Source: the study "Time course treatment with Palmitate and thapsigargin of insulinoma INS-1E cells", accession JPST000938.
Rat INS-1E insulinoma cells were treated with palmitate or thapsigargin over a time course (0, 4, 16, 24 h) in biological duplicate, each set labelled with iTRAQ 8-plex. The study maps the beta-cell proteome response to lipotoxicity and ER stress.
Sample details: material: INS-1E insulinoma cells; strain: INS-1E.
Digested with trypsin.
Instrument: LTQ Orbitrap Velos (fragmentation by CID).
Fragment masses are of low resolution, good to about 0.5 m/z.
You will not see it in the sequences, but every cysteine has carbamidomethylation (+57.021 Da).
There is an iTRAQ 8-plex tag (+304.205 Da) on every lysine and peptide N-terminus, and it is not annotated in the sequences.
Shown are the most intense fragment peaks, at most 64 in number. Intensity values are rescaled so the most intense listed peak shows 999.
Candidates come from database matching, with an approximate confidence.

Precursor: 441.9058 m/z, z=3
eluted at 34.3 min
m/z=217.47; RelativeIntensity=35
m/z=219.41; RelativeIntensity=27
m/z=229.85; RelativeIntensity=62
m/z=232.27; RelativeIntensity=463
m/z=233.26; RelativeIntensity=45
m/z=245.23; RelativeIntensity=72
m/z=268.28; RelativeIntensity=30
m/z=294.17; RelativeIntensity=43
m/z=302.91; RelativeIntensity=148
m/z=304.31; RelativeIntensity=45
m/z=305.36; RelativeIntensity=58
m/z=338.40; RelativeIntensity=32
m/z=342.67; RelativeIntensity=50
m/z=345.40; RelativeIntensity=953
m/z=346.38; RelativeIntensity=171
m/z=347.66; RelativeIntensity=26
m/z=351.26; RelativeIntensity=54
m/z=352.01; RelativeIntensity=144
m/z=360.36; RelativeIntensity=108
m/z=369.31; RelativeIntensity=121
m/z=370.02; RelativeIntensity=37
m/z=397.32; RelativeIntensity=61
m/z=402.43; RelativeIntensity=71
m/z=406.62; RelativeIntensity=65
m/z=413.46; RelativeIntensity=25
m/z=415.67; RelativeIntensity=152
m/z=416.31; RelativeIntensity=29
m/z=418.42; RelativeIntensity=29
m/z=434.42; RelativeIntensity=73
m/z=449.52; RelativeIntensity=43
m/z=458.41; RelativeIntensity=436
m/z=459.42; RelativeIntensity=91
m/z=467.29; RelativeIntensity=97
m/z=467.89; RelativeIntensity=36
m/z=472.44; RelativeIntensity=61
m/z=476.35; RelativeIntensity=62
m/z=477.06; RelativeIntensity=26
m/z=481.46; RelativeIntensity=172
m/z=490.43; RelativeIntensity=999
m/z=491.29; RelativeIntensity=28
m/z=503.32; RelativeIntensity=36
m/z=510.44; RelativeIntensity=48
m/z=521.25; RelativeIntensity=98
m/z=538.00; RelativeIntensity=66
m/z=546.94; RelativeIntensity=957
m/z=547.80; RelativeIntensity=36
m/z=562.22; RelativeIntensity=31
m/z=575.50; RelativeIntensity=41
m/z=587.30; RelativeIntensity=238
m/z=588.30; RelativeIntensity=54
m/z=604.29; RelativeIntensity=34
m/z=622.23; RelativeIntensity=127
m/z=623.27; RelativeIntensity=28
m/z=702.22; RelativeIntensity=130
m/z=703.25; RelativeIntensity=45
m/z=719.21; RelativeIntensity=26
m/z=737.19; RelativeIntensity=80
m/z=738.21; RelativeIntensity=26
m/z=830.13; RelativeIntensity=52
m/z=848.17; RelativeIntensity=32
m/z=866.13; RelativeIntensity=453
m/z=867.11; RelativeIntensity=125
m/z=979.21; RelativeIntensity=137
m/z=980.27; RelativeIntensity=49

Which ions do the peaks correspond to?
m/z 232.27: y2 +GR
m/z 345.40: y3 +L
m/z 458.41: y4 +I
m/z 229.85: y4²⁺
m/z 587.30: y5 +E
m/z 294.17: y5²⁺
m/z 702.22: y6 +D
m/z 352.01: y6²⁺
m/z 521.25: b2 +ES
m/z 622.23: b3 +T
m/z 737.19: b4 +D
m/z 369.31: b4²⁺
m/z 866.13: b5 +E
m/z 979.21: b6 +I
m/z 490.43: b6²⁺
m/z 546.94: b7²⁺ +L
m/z 503.32: b2-H2O
m/z 604.29: b3-H2O
m/z 360.36: b4-H2O²⁺
m/z 481.46: b6-H2O²⁺
m/z 459.42: y4 iso1
m/z 588.30: y5 iso1
m/z 623.27: b3 iso1
m/z 703.25: y6 iso1
m/z 738.21: b4 iso1
m/z 867.11: b5 iso1
m/z 980.27: b6 iso1

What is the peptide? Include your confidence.
ESTDEILGR, secure

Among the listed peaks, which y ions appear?
y2, y3, y4, y5 and y6.